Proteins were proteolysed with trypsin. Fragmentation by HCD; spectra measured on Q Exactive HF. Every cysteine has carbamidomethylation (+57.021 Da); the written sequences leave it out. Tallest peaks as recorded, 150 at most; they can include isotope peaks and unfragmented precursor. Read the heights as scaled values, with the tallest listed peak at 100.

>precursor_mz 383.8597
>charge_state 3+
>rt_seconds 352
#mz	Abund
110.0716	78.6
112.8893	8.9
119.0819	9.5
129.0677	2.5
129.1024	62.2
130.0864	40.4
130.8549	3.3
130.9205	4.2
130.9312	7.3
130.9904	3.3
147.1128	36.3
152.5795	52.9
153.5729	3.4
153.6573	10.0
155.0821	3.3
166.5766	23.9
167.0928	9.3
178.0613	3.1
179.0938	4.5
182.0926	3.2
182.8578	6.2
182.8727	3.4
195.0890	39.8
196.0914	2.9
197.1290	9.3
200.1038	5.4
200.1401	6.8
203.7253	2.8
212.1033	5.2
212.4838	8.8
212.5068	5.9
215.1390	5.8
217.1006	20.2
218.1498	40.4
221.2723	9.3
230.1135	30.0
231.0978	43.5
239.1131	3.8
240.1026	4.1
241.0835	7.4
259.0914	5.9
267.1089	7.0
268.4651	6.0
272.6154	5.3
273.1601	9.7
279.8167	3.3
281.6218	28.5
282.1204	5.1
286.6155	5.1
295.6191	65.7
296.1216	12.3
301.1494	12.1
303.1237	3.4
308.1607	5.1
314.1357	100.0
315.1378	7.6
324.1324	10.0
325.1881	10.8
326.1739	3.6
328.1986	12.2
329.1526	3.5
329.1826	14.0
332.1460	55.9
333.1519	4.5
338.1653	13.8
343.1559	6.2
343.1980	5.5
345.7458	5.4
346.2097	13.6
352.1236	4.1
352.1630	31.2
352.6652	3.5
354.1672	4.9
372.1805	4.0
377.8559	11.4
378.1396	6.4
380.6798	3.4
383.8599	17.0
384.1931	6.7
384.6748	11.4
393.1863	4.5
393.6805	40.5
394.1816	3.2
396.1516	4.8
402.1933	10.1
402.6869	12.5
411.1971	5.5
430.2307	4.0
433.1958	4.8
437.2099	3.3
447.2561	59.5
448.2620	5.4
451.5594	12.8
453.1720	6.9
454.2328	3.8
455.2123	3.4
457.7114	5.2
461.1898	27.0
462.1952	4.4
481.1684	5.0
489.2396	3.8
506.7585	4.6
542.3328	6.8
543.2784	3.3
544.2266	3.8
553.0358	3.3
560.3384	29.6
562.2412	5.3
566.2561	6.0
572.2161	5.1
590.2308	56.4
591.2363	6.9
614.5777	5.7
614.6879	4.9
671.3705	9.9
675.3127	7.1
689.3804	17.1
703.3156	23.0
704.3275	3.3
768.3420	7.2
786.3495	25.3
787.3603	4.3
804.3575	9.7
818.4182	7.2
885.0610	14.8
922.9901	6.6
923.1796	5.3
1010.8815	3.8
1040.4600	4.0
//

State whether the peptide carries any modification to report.
No.

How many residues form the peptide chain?
10 residues.

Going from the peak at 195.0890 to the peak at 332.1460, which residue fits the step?
That is a gap of 137.0570, so it matches histidine (H) (residue mass 137.0589).

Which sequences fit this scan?
HGHEELTQAK
Chance of being right: 0.99

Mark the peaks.
| m/z | ion |
|---|---|
| 110.0716 | imm. H |
| 129.1024 | y1-H2O |
| 130.0864 | y1-NH3 |
| 147.1128 | y1 |
| 166.5766 | b3++ |
| 167.0928 | a2 |
| 195.0890 | b2 |
| 196.0914 | b2 iso1 |
| 197.1290 | int LT-H2O |
| 200.1038 | int QA |
| 200.1401 | y2-H2O |
| 212.1033 | int TQ-H2O |
| 215.1390 | int LT |
| 218.1498 | y2 |
| 230.1135 | int TQ |
| 231.0978 | b4++ |
| 239.1131 | int HE-CO |
| 241.0835 | int EE-H2O |
| 259.0914 | int EE |
| 267.1089 | int HE |
| 286.6155 | b5-H2O++ |
| 295.6191 | b5++ |
| 296.1216 | b5++ iso1 |
| 301.1494 | int TQA |
| 314.1357 | b3-H2O |
| 315.1378 | b3-H2O iso1 |
| 324.1324 | int GHE |
| 325.1881 | int LTQ-H2O |
| 328.1986 | y3-H2O |
| 329.1826 | y3-NH3 |
| 332.1460 | b3 |
| 333.1519 | b3 iso1 |
| 343.1559 | b6-H2O++ |
| 343.1980 | int LTQ |
| 346.2097 | y3 |
| 352.1630 | b6++ |
| 352.6652 | b6++ iso1 |
| 377.8559 | precursor-H2O+++ |
| 378.1396 | int HEE-H2O |
| 383.8599 | precursor+++ |
| 384.1931 | precursor+++ iso1 |
| 393.6805 | b7-H2O++ |
| 394.1816 | b7-H2O++ iso1 |
| 396.1516 | int HEE |
| 402.6869 | b7++ |
| 430.2307 | y4-NH3 |
| 433.1958 | a4 |
| 447.2561 | y4 |
| 448.2620 | y4 iso1 |
| 453.1720 | int GHEE |
| 457.7114 | b8-H2O++ |
| 461.1898 | b4 |
| 462.1952 | b4 iso1 |
| 506.7585 | y9++ |
| 542.3328 | y5-H2O |
| 560.3384 | y5 |
| 572.2161 | b5-H2O |
| 590.2308 | b5 |
| 591.2363 | b5 iso1 |
| 671.3705 | y6-H2O |
| 689.3804 | y6 |
| 703.3156 | b6 |
| 786.3495 | b7-H2O |
| 804.3575 | b7 |
| 818.4182 | y7 |

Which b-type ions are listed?
b2, b3, b4, b5, b6 and b7.

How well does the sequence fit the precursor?
By calculation the m/z is 383.8598, which means an error of -0.1 ppm.